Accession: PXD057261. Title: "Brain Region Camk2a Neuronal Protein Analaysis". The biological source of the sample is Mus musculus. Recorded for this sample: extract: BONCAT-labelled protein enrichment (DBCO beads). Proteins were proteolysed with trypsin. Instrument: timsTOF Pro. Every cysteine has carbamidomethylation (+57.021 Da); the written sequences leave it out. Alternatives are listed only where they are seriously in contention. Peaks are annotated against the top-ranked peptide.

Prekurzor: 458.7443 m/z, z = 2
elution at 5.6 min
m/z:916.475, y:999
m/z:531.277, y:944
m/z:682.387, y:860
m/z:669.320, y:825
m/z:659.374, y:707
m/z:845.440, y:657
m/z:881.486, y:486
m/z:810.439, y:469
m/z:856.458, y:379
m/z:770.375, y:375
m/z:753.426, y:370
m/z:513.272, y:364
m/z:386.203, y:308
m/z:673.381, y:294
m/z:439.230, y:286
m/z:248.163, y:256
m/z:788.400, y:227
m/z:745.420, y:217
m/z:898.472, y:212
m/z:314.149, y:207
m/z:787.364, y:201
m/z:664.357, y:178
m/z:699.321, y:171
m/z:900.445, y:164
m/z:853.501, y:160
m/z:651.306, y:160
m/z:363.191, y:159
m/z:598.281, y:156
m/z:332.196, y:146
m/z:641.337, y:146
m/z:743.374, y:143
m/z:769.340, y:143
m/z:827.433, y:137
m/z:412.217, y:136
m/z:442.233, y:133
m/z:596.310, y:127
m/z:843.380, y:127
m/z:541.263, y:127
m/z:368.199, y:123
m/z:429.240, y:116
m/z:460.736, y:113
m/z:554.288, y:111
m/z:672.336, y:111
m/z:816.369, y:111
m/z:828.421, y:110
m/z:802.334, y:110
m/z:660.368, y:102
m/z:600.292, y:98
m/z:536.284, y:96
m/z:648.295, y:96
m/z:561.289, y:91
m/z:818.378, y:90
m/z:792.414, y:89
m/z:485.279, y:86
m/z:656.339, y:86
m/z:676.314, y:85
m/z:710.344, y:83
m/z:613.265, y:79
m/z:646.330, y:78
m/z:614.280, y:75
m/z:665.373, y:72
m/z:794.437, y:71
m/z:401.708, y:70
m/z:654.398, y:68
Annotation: y2 +TK at 248.163, y3 +D at 363.191, y5 +AP at 531.277, y6 +K at 659.374, y7 +E at 788.400, y8 +G at 845.440, b4 at 386.203, b6 +AP at 554.288, b7 +D at 669.320, b8 +T at 770.375, y4-H2O at 442.233, y5-H2O at 513.272, y8-H2O at 827.433, y8-NH3 at 828.421, b4-H2O at 368.199, b5-H2O at 439.230, b6-H2O at 536.284, b7-H2O at 651.306, parent at 916.475, int. KAPD at 412.217
Best hit: AGEKAPDTK
Match probability: 99%
Lower-ranked matches: none
Formula: C38H65N11O15
Backbone bonds with an ion: 7 of 8
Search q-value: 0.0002
Protein: Large ribosomal subunit protein eL6 (Rpl6, P47911)
Protein's organism: Mus musculus
Observed mass: 915.474 Da
Order not fixed by the main ion series: A5-P6